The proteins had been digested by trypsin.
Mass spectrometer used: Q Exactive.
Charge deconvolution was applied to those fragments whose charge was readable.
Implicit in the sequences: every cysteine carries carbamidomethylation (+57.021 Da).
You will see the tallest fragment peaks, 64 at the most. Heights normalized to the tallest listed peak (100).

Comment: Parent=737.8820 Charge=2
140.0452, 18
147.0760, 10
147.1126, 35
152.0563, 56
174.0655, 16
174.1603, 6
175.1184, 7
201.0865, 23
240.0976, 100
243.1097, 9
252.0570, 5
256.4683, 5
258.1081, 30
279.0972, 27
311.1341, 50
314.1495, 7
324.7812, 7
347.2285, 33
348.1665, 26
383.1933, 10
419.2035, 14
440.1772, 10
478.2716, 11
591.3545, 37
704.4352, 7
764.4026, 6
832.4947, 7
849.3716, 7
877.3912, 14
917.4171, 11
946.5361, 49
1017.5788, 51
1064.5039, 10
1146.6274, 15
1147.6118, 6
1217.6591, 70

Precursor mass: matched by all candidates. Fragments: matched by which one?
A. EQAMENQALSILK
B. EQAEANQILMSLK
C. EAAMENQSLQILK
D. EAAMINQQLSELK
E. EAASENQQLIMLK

Answer: B, EQAEANQILMSLK. Matching b and y ions: 4 for A, 11 for B, 2 for C, 2 for D and 2 for E.

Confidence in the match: near certain
Fragment annotation: 147.1126 = y1+, 347.2285 = y3+, 478.2716 = y4+, 591.3545 = y5+, 704.4352 = y6+, 832.4947 = y7+, 946.5361 = y8+, 1017.5788 = y9+, 1146.6274 = y10+, 1217.6591 = y11+, 258.1081 = b2+, 240.0976 = b2-H2O+, 311.1341 = b3-H2O+, 440.1772 = b4-H2O+, 201.0865 = int AE, 243.1097 = int NQ